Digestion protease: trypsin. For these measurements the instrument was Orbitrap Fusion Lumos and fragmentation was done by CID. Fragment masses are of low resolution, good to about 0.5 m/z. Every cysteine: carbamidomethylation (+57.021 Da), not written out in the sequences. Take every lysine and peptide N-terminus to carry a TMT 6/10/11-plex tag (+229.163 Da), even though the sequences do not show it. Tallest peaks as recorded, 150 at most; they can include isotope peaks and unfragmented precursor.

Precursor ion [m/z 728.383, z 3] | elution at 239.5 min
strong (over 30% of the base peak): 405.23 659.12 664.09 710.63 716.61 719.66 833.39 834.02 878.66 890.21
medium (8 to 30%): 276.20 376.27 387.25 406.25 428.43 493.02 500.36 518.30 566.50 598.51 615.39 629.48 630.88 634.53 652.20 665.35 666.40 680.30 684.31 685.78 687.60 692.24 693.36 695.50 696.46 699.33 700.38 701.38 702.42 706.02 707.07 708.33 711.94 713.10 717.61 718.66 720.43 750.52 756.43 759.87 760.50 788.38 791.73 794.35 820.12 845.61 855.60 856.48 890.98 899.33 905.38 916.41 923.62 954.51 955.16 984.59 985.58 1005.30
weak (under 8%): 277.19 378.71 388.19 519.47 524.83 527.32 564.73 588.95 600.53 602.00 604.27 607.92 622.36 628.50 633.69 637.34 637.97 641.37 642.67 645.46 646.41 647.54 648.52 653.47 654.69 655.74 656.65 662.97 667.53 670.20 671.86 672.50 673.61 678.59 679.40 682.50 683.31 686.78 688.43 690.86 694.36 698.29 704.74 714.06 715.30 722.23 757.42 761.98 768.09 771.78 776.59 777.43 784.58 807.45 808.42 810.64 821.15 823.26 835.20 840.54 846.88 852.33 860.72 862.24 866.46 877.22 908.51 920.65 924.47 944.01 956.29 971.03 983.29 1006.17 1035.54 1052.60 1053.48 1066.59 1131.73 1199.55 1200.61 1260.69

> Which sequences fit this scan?
LLATAGVEFEEEFLETR, probability 0.99

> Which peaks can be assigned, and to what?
{"276.20": "y2 +TR", "405.23": "y3 +E", "518.30": "y4 +L", "665.35": "y5 +F", "794.35": "y6 +E", "1199.55": "y9 +FEE", "628.50": "b4", "756.43": "b6 +AG", "855.60": "b7 +V", "984.59": "b8 +E", "493.02": "b8++", "1131.73": "b9 +F", "566.50": "b9++", "1260.69": "b10 +E", "630.88": "b10++", "695.50": "b11++ +E", "759.87": "b12++ +E", "833.39": "b13++ +F", "890.21": "b14++ +L", "954.51": "b15++ +E", "1005.30": "b16++ +T", "387.25": "y3-H2O", "428.43": "a2 or b7++", "406.25": "y3 iso1", "519.47": "y4 iso1", "666.40": "y5 iso1", "757.42": "b6 iso1", "856.48": "b7 iso1", "985.58": "b8 iso1", "1200.61": "y9 iso1"}